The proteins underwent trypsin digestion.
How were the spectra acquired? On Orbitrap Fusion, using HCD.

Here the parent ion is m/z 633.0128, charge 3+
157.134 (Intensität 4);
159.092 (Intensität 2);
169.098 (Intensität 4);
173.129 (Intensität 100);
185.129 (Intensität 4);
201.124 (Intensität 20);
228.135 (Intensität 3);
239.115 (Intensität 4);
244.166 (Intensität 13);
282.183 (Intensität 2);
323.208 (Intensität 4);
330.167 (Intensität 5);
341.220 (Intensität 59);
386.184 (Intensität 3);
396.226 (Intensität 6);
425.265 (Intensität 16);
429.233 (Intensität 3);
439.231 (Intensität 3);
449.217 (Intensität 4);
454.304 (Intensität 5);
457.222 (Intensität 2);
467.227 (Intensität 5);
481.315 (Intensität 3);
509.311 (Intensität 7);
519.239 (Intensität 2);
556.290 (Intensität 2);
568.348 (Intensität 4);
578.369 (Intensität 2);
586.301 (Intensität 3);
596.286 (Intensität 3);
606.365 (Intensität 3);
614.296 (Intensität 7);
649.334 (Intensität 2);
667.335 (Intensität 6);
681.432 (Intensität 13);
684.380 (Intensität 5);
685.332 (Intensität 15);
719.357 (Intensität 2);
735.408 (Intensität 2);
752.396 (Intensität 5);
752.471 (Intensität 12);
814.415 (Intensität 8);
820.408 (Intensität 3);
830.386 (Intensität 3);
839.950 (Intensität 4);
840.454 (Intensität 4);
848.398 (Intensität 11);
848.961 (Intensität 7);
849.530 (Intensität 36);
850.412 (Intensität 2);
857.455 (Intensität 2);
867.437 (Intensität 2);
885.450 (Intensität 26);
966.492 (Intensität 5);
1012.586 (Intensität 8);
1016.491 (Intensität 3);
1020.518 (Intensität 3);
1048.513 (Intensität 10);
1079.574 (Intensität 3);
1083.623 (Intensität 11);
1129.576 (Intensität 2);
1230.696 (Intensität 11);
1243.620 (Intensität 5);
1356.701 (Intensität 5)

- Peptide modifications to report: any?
  Nope.

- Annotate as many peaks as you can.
  m/z 244.166: y2
m/z 341.220: y3
m/z 454.304: y4
m/z 568.348: y5
m/z 681.432: y6
m/z 752.471: y7
m/z 849.530: y8
m/z 425.265: y8++
m/z 1012.586: y9
m/z 1083.623: y10
m/z 1230.696: y11
m/z 684.380: y12++
m/z 848.961: y15++
m/z 201.124: b2
m/z 330.167: b3
m/z 429.233: b4
m/z 814.415: b7
m/z 885.450: b8
m/z 1048.513: b9
m/z 323.208: y3-H2O
m/z 839.950: y15-H2O++
m/z 840.454: y15-NH3++
m/z 649.334: b6-H2O
m/z 867.437: b8-H2O
m/z 173.129: a2
m/z 857.455: a8
m/z 1020.518: a9
m/z 157.134: internal-AL-CO
m/z 169.098: internal-PA
m/z 185.129: internal-AL
m/z 228.135: internal-LN
m/z 239.115: internal-TH
m/z 282.183: internal-PAL
m/z 386.184: internal-THF
m/z 396.226: internal-PALN
m/z 457.222: internal-THFA
m/z 467.227: internal-EVTH
m/z 509.311: internal-PALNL
m/z 519.239: internal-HFAY
m/z 606.365: internal-PALNLP

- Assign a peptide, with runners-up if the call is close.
  1. SIEVTHFAYPALNLPPK, 99%